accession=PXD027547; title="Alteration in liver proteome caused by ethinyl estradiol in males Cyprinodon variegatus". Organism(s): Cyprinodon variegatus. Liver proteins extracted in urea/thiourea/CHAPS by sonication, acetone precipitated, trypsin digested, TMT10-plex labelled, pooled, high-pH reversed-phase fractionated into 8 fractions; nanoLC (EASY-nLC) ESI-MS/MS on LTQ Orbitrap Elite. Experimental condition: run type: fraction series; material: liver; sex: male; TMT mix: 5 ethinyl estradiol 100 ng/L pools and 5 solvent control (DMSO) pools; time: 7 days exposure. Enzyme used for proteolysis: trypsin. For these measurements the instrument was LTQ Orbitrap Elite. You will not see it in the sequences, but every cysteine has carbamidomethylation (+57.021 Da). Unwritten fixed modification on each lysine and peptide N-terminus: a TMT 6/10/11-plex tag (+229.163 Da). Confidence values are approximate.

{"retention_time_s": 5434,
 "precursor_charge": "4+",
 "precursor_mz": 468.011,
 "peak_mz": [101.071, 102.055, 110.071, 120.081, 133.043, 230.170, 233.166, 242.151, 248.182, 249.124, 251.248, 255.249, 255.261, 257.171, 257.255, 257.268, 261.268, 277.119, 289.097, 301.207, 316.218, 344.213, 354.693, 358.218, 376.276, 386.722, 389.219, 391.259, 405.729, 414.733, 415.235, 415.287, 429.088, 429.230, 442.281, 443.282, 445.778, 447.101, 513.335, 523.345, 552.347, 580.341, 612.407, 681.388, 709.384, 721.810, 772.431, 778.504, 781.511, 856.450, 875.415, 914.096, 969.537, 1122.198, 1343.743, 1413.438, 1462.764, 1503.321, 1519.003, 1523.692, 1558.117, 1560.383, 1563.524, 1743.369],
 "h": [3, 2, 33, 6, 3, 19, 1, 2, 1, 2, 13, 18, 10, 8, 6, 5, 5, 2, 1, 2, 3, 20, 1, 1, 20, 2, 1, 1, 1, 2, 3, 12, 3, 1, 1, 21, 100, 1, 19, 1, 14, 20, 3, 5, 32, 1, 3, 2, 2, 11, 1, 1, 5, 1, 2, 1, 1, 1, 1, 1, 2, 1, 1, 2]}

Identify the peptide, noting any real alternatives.
NVHEFLQCVHK (confidence 99%)

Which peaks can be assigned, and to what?
immonium H (110.07), b4 (709.38), b2 (443.28), y1 (376.28), b3 (580.34), b1 (344.21), y2 (513.34), intact tag (230.17), a3 (552.35), a2 (415.29), b5 (856.45), y2(2+) (257.17), immonium F (120.08), a4 (681.39), b6 (969.54), immonium C(cam) (133.04), immonium Q (101.07), a1 (316.22), y3 (612.41), y4 (772.43), internal-LQ (242.15), immonium E (102.06), internal-EF-CO (249.12), y4(2+) (386.72), internal-EF (277.12), internal-FLQ (389.22), internal-QC (289.10)

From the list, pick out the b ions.
b1, b2, b3, b4, b5 and b6.

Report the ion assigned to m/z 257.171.
m/z 257.171 = y2(2+); the last 2 residues (HK), charge 2+.

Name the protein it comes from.
Carnitine O-palmitoyltransferase 2, mitochondrial (A0A3Q2CFS4), residues 642 to 652.